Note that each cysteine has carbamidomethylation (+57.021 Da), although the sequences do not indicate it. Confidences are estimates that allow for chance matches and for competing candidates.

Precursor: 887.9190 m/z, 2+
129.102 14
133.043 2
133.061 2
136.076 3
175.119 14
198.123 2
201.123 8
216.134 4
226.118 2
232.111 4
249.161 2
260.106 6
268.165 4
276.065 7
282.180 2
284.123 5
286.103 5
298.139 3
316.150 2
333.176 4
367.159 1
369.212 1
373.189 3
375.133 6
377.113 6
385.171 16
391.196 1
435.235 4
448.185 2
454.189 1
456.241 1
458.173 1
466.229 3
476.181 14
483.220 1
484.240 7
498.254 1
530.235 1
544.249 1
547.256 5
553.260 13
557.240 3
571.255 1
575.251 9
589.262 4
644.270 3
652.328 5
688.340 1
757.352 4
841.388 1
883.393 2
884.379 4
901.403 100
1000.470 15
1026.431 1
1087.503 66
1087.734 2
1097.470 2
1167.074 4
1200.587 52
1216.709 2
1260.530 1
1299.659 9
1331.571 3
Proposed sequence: VTDCVISVPSYYTDR, probability 99%
PTMs: only the fixed ones
Mass error: -0.5 ppm
Share of listed intensity explained: 74%
Backbone bonds with an ion: 9 of 14
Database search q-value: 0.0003
Precursor neutral mass: 1773.823 Da
Explained peaks: y1 (175.12), y3 (391.20), y7 (901.40), y8 (1000.47), y9 (1087.50), y10 (1200.59), y11 (1299.66), b2 (201.12), b3 (316.15), b4 (476.18), b5 (575.25), b6 (688.34), y7-H2O (883.39), y7-NH3 (884.38), b3-H2O (298.14), b4-H2O (458.17), b5-H2O (557.24), b7-H2O (757.35), a4 (448.19), a5 (547.26), int CV-CO (232.11), int CV (260.11), int DC (276.07), int CVI (373.19), int DCV (375.13), int TDC (377.11), immonium C(cam) (133.04), immonium Y (136.08)

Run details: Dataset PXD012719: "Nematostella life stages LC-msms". The sample under study is from Nematostella vectensis. The digest was prepared with trypsin. The peptides were measured on Q Exactive. Charge deconvolution was applied to those fragments whose charge was readable.